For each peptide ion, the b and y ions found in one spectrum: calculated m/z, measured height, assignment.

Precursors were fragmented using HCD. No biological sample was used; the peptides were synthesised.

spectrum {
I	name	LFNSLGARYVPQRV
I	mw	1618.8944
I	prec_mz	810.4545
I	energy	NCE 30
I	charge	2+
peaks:
261.160 : 40 "b2"
375.203 : 22 "b3"
462.235 : 24 "b4"
499.299 : 125 "y4"
680.378 : 26 "y12^2+"
751.915 : 122 "b13^2+"
761.430 : 999 "y6"
1121.610 : 165 "b10"
1346.722 : 26 "b12"
}

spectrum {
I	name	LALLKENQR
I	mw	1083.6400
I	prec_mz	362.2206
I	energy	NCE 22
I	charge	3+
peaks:
175.119 : 16 "y1"
185.128 : 205 "b2"
298.213 : 18 "b3"
303.178 : 7 "y2"
337.683 : 194 "y5^2+"
394.225 : 294 "y6^2+"
417.220 : 37 "y3"
450.767 : 840 "y7^2+"
486.285 : 999 "y8^2+"
546.263 : 147 "y4"
674.358 : 178 "y5"
787.442 : 55 "y6"
}

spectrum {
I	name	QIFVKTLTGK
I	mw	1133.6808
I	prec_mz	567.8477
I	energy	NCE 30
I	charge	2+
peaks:
147.113 : 165 "y1"
204.134 : 322 "y2"
242.150 : 393 "b2"
305.182 : 273 "y3"
324.208 : 21 "y6^2+"
373.742 : 70 "y7^2+"
389.218 : 118 "b3"
418.266 : 113 "y4"
447.276 : 441 "y8^2+"
488.287 : 35 "b4"
494.795 : 53 "b9^2+"
503.818 : 136 "y9^2+"
519.314 : 385 "y5"
616.382 : 6 "b5"
647.409 : 578 "y6"
717.429 : 12 "b6"
746.477 : 328 "y7"
830.513 : 7 "b7"
893.545 : 999 "y8"
931.561 : 7 "b8"
988.583 : 15 "b9"
1006.630 : 43 "y9"
}

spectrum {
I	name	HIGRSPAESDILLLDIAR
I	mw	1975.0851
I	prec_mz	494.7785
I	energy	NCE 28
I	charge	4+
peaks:
175.119 : 32 "y1"
246.156 : 39 "y2"
251.150 : 28 "b2"
294.179 : 54 "y5^2+"
350.721 : 30 "y6^2+"
359.240 : 166 "y3"
360.201 : 6 "b7^2+"
407.263 : 8 "y7^2+"
424.722 : 14 "b8^2+"
426.226 : 3 "b12^3+"
463.921 : 4 "b13^3+"
468.238 : 10 "b9^2+"
474.267 : 499 "y4"
525.752 : 765 "b10^2+"
582.294 : 999 "b11^2+"
587.351 : 520 "y5"
638.836 : 672 "b12^2+"
695.378 : 146 "b13^2+"
700.435 : 244 "y6"
751.920 : 4 "b14^2+"
809.433 : 12 "b15^2+"
813.519 : 22 "y7"
848.437 : 6 "b8"
1050.496 : 52 "b10"
1163.580 : 27 "b11"
1276.664 : 7 "b12"
}